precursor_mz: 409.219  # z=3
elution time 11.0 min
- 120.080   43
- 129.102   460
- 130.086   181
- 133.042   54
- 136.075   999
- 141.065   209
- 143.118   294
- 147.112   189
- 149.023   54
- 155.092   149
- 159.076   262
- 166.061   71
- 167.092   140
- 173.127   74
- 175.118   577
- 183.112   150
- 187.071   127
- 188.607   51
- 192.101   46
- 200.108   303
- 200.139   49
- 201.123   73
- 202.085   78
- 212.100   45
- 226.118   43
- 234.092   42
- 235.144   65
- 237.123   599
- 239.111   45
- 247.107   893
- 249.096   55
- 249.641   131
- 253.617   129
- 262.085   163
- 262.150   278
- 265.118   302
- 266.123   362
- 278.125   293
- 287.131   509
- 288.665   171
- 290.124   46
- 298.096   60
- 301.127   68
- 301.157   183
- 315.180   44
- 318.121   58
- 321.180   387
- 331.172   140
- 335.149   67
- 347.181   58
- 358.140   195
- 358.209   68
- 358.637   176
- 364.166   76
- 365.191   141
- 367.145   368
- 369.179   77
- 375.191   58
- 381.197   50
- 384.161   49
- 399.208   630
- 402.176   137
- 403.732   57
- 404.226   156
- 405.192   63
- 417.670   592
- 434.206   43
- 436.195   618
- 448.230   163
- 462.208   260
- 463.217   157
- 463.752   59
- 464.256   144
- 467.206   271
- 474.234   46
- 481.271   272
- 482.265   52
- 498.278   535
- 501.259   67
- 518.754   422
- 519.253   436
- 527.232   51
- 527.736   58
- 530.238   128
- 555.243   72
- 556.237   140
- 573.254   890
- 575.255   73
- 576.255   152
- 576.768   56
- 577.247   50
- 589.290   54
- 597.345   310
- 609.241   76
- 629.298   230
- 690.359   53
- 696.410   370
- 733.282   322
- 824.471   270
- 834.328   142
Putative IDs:
1. TYHQVVVHSR 0.99
Modifications: none; Elemental formula: C54H84N18O15; Share of listed intensity explained: 40%; Cleavages seen: 8 of 9; From protein: Zinc finger protein 536 (ZNF536, O15090); Protein positions: 642-651; Species: Homo sapiens; Observed mass: 1224.635 Da; Residues whose order the peaks leave open: T1-Y2
Peak assignments: y1 +R = 175.118, y2 +S = 262.150, y3 +H = 399.208, y3++ = 200.108, y4 +V = 498.278, y4++ = 249.641, y5 +V = 597.345, y6 +V = 696.410, y7 +Q = 824.471, y8++ +H = 481.271, y8+++ = 321.180, b2 +TY = 265.118, b3 +H = 402.176, b4 +Q = 530.238, b5 +V = 629.298, y3-H2O = 381.197, y7-H2O++ = 403.732, y7-NH3++ = 404.226, b2-H2O = 247.107, b3-H2O = 384.161, b8-NH3++ = 474.234, a2 = 237.123, internal-HQV = 365.191, immonium Y = 136.075
Likely co-fragmented peptide: EYVTC(cam)HTC(cam)R [z=3] - y2 = 335.149, y3 = 436.195, y4 = 573.254, y5 = 733.282, y6 = 834.328

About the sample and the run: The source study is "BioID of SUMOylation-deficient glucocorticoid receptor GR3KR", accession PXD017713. The sample comes from Homo sapiens. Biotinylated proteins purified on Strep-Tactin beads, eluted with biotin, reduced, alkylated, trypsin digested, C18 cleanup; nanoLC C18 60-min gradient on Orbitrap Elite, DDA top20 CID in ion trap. Conditions of this sample: strain: Flp-In 293 T-REx; material: cells; genotype: BirA*-GR3KR SUMOylation-deficient glucocorticoid receptor (K277,293,703R), tetracycline-inducible; treatment: dexamethasone; time: 6 h; extract: Strep-Tactin biotin pull-down. Enzymatic digestion was performed using trypsin. MS2 spectra: HCD, acquired on LTQ Orbitrap Elite.